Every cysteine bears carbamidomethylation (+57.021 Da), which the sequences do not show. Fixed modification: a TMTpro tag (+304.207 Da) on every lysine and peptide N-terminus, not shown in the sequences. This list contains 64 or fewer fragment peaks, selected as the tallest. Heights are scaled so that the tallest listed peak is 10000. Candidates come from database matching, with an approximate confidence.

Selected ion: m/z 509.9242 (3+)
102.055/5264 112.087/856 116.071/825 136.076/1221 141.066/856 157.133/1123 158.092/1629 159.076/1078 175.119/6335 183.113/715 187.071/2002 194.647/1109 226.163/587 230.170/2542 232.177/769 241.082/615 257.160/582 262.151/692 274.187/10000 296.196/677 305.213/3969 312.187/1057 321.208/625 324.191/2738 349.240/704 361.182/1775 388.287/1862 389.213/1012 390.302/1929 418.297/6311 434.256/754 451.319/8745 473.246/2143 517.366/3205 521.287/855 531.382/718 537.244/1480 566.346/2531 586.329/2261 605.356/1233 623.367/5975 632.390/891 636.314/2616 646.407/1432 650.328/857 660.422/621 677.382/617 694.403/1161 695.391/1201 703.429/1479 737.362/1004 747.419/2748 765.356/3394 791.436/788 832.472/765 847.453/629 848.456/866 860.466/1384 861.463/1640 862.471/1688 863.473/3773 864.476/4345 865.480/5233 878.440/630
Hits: {"TDDELLQM[Oxidation]SR": 0.90}
PTMs: oxidation on M8; Chemical formula: C56[13C]7H107N15[15N]2O24S; Calculated mass: 1526.7571 Da; Explained intensity: 26%; Bonds covered: 7 of 9; Neutral mass: 1526.751 Da; Order taken from the database: T1-D2, Q7-M8
Fragment annotation:
102.055/5264(imm(E)) 112.087/856(imm(R-NH3)) 116.071/825(n/a) 136.076/1221(n/a) 141.066/856(n/a) 157.133/1123(n/a) 158.092/1629(y1-NH3) 159.076/1078(n/a) 175.119/6335(y1) 183.113/715(n/a) 187.071/2002(n/a) 194.647/1109(n/a) 226.163/587(n/a) 230.170/2542(n/a) 232.177/769(n/a) 241.082/615(n/a) 257.160/582(n/a) 262.151/692(y2) 274.187/10000(n/a) 296.196/677(n/a) 305.213/3969(whole tag) 312.187/1057(n/a) 321.208/625(n/a) 324.191/2738(n/a) 349.240/704(n/a) 361.182/1775(n/a) 388.287/1862(n/a) 389.213/1012(n/a) 390.302/1929(n/a) 418.297/6311(n/a) 434.256/754(n/a) 451.319/8745(n/a) 473.246/2143(y4-CH4SO) 517.366/3205(n/a) 521.287/855(b2) 531.382/718(n/a) 537.244/1480(y4) 566.346/2531(n/a) 586.329/2261(y5-CH4SO) 605.356/1233(n/a) 623.367/5975(n/a) 632.390/891(n/a) 636.314/2616(b3) 646.407/1432(n/a) 650.328/857(y5) 660.422/621(n/a) 677.382/617(n/a) 694.403/1161(n/a) 695.391/1201(n/a) 703.429/1479(n/a) 737.362/1004(a4) 747.419/2748(n/a) 765.356/3394(b4) 791.436/788(n/a) 832.472/765(n/a) 847.453/629(n/a) 848.456/866(n/a) 860.466/1384(n/a) 861.463/1640(n/a) 862.471/1688(n/a) 863.473/3773(n/a) 864.476/4345(n/a) 865.480/5233(n/a) 878.440/630(b5)

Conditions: The sample analysed here came from Arabidopsis thaliana. Sample details: material: seedlings; medium: MS solid medium. The digest was prepared with trypsin. The peptide ions were fragmented by HCD; the mass spectrometer was Q Exactive HF.